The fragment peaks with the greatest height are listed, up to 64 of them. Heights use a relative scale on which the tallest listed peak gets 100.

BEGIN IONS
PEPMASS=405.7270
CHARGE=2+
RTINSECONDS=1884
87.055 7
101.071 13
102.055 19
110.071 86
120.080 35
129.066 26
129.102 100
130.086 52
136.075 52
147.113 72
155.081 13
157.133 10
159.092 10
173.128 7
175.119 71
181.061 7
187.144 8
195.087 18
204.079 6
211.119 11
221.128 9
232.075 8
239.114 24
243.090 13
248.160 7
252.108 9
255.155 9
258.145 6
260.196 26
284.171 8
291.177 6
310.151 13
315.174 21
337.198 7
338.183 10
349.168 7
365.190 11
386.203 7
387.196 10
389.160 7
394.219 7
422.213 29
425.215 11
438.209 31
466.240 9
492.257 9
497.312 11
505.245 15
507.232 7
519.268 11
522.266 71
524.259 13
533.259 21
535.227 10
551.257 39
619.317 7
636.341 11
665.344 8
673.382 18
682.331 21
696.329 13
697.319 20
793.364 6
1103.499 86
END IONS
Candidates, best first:
1) HGGLGELK	secure, 99%
Elemental formula: C35H59N11O11
Monoisotopic mass: 809.4396 Da
Explained intensity: 37%
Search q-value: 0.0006
Protein: thioredoxin-dependent peroxiredoxin (g.38126, A0A1B6FW33)
Position in protein: 142-149
Observed mass: 809.439 Da
Order taken from the database: none
Fragment assignments: imm E = 102.055 | imm H = 110.071 | y1-H2O+ = 129.102 | y1-NH3+ = 130.086 | y1+ = 147.113 | b2+ = 195.087 | b3+ = 252.108 | y2+ = 260.196 | y7++ = 337.198 | b4+ = 365.190 | a5+ = 394.219 | b5+ = 422.213 | b6+ = 551.257 | y7+ = 673.382

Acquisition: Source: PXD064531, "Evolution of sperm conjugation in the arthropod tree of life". Sample conditions: organism: Cuerna striata; material: spermatostyles (pooled from several males); extract: SDS-PAGE gel slice, in-gel tryptic digest; fraction: gel slice 3. Digest: trypsin. Analysis was carried out on Orbitrap Fusion Lumos.